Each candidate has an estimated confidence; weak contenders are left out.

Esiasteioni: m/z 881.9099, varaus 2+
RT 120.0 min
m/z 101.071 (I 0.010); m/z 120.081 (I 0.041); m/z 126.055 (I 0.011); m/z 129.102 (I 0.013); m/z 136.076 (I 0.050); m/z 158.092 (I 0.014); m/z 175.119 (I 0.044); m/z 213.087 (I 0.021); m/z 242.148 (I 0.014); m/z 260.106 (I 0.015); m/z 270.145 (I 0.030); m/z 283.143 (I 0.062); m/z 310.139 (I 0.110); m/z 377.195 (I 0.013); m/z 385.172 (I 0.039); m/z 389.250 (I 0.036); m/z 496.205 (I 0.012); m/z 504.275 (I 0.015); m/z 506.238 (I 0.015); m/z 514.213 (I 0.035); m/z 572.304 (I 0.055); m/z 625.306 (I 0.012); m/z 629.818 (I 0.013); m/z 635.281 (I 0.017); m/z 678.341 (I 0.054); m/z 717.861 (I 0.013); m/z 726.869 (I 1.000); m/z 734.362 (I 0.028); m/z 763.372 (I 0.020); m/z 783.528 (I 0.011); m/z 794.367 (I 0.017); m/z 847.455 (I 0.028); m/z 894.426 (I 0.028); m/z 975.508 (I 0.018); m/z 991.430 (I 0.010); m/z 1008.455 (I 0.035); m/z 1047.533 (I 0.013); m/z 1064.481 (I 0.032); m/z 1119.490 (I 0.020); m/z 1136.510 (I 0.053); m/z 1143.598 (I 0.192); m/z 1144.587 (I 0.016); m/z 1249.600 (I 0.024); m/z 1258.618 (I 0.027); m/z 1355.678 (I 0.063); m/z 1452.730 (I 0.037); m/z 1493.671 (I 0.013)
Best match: (+27.99)-LQDEIQNMKEEMAR
ID confidence: probable, 90%
PTMs: formylation on the N-terminus | Formula: C71H119N21O27S2 | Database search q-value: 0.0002 | From protein: Vimentin (Vim, P20152) | Residues: 365-378
Interpreted peaks:
101.071,imm. Q
158.092,y1-NH3
175.119,y1
242.148,a2
270.145,b2
377.195,y3
385.172,b3
496.205,b4-H2O
506.238,y4
514.213,b4
625.306,y10^2
635.281,y5
763.372,y6
894.426,y7
991.430,y8-NH3
1008.455,y8
1119.490,y9-NH3
1136.510,y9
1249.600,y10
1493.671,y12

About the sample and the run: Organism of origin: Mus musculus. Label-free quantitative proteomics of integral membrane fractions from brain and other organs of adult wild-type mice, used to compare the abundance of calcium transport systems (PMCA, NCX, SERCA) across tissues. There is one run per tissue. Sample conditions: genotype: wild type; material: spleen; extract: integral membrane fraction (carbonate-extracted); time: adult. Protein cleavage by trypsin.